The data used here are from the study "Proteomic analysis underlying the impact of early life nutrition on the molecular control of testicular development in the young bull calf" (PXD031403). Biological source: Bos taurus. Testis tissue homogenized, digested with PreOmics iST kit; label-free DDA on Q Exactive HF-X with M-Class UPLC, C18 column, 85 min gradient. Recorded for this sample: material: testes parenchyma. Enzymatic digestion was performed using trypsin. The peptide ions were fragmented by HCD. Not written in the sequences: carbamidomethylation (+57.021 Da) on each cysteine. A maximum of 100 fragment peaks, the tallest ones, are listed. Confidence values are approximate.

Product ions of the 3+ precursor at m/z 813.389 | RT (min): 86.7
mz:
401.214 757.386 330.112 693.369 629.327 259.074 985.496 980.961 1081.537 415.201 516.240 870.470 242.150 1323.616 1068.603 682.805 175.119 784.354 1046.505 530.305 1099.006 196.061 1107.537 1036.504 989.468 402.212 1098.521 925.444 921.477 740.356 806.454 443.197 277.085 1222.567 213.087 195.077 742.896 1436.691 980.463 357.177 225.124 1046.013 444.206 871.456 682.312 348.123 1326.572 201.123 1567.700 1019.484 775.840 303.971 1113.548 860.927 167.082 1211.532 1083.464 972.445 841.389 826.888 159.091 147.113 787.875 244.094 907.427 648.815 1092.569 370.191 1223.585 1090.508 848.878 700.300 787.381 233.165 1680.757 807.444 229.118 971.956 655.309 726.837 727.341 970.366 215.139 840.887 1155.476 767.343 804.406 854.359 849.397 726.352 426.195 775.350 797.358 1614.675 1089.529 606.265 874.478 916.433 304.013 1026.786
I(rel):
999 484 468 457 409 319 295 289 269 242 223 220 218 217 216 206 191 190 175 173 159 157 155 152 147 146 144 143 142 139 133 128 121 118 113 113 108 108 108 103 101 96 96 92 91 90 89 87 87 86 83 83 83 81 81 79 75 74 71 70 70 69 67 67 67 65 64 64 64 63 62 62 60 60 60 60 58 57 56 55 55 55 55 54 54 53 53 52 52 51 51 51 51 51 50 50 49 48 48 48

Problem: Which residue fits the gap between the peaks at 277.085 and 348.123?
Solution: The interval measures 71.038 and matches alanine (A), residue mass 71.037.

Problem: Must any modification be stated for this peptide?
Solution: Yes. Present: oxidation on M2.

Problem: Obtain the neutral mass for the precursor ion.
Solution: Applying (m/z − 1.00728) × 3 yields 2437.145 Da.

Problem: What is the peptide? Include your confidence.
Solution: EM[Oxidation]AIQEFHLTDADDIYQNLR - probable, 90%

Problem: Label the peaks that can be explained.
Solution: y1 175.119, y4 530.305, y5 693.369, y6 806.454, y7 921.477, y8 1036.504, y9 1107.537, y10 1222.567, y11 1323.616, y12 1436.691, y13^2 787.381, y14^2 860.927, y15^2 925.444, y16^2 989.468, y17^2 1046.013, y18^2 1081.537, b2 277.085, b3 348.123, y8-NH3 1019.484, y9-H2O 1089.529, y9-NH3 1090.508, y15-H2O^2 916.433, y16-H2O^2 980.463, y16-NH3^2 980.961, b2-CH4SO 213.087, b2-H2O 259.074, b3-H2O 330.112, b4-H2O 443.197, b6-H2O 700.300, b14-H2O 1614.675

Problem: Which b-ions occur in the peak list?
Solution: b2 and b3.

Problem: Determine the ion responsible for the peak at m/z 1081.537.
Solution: Assignment for m/z 1081.537: y18^2, i.e. the last 18 residues (AIQEFHLTDADDIYQNLR), charge 2+.

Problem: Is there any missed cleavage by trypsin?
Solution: Count: 0.

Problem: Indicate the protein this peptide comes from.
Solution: Nesprin-2 (SYNE2, F1MF78), residues 1250 to 1269.